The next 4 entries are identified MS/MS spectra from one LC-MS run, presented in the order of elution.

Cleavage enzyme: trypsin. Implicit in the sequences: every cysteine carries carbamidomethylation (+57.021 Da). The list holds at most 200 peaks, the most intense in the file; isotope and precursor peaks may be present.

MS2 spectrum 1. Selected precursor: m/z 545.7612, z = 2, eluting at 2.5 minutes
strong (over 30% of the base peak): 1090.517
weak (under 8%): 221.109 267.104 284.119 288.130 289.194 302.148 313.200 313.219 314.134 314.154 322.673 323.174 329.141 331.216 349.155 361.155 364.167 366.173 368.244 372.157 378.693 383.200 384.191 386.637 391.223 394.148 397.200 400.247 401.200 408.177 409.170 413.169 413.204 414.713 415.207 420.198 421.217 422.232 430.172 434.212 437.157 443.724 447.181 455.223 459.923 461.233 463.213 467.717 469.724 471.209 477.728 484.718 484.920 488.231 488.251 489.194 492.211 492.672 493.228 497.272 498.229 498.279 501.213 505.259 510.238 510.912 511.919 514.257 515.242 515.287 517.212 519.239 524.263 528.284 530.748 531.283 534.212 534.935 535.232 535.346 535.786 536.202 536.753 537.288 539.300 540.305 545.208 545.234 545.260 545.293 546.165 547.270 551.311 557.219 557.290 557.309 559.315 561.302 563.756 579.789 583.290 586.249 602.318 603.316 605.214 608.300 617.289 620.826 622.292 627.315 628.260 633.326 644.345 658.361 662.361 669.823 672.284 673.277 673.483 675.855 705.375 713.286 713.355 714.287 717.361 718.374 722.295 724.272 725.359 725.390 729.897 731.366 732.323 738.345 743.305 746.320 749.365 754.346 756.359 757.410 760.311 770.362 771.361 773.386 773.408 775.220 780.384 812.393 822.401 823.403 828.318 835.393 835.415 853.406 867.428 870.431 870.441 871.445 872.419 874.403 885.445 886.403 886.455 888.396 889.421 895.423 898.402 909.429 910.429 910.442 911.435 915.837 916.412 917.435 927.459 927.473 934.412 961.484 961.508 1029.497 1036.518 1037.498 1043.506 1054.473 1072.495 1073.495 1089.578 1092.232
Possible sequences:
1. YGPESPERR (fairly high, 90%)
Matched peaks:
870.431 → y7
927.459 → y8
536.753 → precursor-H2O++
853.406 → y7-NH3
331.216 → y2
627.315 → y5-NH3
644.345 → y5
756.359 → y6-NH3
557.309 → y4
916.412 → b8
447.181 → b4
534.212 → b5
760.311 → b7
455.223 → y8-H2O++
322.673 → y5++
732.323 → a7
539.300 → y4-H2O
773.386 → y6
898.402 → b8-H2O

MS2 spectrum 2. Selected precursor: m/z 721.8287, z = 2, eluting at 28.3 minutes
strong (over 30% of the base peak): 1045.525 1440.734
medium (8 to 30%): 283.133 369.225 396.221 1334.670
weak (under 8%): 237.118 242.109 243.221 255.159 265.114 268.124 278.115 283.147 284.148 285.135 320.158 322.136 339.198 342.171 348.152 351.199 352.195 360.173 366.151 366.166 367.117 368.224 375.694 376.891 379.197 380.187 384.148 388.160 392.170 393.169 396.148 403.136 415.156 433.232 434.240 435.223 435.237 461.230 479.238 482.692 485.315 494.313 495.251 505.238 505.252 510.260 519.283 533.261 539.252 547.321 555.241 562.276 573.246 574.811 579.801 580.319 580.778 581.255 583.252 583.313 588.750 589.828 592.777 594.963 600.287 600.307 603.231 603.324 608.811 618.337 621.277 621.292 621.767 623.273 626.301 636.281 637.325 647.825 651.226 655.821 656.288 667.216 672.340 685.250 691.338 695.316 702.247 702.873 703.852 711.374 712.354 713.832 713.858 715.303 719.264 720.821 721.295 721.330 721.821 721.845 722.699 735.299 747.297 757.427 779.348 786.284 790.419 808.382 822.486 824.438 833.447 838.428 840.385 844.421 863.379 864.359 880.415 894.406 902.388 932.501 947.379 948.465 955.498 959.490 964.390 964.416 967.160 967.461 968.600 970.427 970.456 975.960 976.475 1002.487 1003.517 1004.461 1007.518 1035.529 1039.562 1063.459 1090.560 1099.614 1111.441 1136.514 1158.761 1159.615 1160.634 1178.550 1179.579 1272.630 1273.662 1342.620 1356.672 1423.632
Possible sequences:
1. TYTITQDDLGCR (fairly high, 90%)
Matched peaks:
964.416 → y8
863.379 → y7
366.166 → b3
265.114 → b2
461.230 → b4-H2O
562.276 → b5-H2O
735.299 → y6
392.170 → y3
237.118 → a2
581.255 → y10-NH3++
947.379 → y8-NH3
580.778 → y10-H2O++
505.252 → y4
348.152 → b3-H2O
539.252 → y9++
1178.550 → y10
691.338 → b6-NH3
393.169 → y3 M+1

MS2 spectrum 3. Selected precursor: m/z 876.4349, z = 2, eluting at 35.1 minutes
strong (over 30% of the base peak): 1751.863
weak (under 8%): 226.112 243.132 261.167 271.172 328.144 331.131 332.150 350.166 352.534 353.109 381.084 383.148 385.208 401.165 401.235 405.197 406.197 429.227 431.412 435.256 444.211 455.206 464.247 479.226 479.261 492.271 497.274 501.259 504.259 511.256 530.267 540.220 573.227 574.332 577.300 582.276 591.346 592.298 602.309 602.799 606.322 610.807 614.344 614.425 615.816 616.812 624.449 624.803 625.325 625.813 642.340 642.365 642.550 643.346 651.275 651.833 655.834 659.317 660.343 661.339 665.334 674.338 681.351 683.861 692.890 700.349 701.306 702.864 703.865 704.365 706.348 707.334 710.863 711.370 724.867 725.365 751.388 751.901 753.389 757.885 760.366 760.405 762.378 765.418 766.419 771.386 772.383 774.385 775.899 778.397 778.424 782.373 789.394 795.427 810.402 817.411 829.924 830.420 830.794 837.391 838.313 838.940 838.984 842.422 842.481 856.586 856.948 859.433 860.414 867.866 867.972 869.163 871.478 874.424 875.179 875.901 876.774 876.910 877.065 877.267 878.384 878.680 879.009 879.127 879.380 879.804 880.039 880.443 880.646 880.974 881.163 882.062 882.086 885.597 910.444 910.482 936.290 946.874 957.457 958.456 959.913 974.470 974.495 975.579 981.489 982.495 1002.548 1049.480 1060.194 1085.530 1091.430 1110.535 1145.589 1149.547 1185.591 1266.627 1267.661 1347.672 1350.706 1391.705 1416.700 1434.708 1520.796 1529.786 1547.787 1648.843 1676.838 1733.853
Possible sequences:
1. KAAEEIEADKYVSIEG (fairly high, 90%)
Matched peaks:
1751.863 → precursor
1676.838 → b15
1547.787 → b14
1347.672 → b12
1434.708 → b13
642.340 → b6
1529.786 → b14-H2O
643.346 → b6 M+1
674.338 → b12++
774.385 → b14++
795.427 → y7
504.259 → y5
1648.843 → a15
665.334 → b12-H2O++
771.386 → b7
1416.700 → b13-H2O
957.457 → b9
405.197 → y4
1110.535 → y10
614.344 → a6
842.422 → b8
624.803 → b11++
829.924 → b15-H2O++
271.172 → b3
625.325 → b6-NH3
511.256 → b5-H2O
830.420 → b15-H2O++ M+1
778.397 → y7-NH3
479.226 → b9++
406.197 → y4 M+1
1085.530 → b10
910.444 → y8
958.456 → b9 M+1
981.489 → y9

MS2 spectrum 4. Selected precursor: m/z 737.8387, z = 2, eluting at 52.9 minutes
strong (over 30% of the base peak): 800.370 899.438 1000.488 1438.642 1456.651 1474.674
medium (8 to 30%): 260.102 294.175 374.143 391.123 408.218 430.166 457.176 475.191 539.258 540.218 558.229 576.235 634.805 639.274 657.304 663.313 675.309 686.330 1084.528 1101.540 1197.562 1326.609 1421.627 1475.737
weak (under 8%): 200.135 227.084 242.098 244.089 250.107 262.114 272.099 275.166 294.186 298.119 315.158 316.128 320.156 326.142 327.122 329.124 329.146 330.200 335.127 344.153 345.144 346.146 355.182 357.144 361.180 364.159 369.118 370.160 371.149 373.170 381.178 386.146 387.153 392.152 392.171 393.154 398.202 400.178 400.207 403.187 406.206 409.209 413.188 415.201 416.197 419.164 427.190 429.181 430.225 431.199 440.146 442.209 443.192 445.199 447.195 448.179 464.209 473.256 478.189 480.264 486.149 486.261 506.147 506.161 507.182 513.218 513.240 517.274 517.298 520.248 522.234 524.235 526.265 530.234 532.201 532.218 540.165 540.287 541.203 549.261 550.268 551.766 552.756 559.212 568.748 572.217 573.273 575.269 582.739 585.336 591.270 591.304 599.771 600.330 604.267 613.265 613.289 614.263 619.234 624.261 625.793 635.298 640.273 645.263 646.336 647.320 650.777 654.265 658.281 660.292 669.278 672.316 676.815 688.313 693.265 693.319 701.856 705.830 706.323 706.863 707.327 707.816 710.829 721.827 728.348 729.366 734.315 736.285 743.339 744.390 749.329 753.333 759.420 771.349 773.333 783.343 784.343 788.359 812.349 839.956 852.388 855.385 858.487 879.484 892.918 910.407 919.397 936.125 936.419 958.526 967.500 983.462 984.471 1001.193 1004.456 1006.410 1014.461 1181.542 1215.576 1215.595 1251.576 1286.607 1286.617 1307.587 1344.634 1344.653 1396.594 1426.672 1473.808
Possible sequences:
1. MGANTTVNFMNFK (high, 99%)
Matched peaks:
1474.674 → precursor
800.370 → y6
1000.488 → y8
899.438 → y7
539.258 → y4
457.176 → b5-H2O
408.218 → y3
374.143 → b4
686.330 → y5
1197.562 → y10-H2O
1101.540 → y9
1326.609 → y12-NH3
657.304 → b7-H2O
663.313 → y12-H2O++
475.191 → b5
558.229 → b6-H2O
260.102 → b3
294.175 → y2
675.309 → b7
576.235 → b6
634.805 → y11-H2O++
1215.576 → y10
1286.607 → y11
635.298 → y11-NH3++
658.281 → b7-NH3
559.212 → b6-NH3
783.343 → y6-NH3
771.349 → b8-H2O
936.419 → b9
599.771 → y10-NH3++
393.154 → int NFM
522.234 → y4-NH3
784.343 → y6-NH3 M+1
919.397 → b9-NH3
447.195 → a5
983.462 → y8-NH3
984.471 → y8-NH3 M+1
344.153 → int GANT
242.098 → b3-H2O
672.316 → y12++
392.171 → y6-NH3++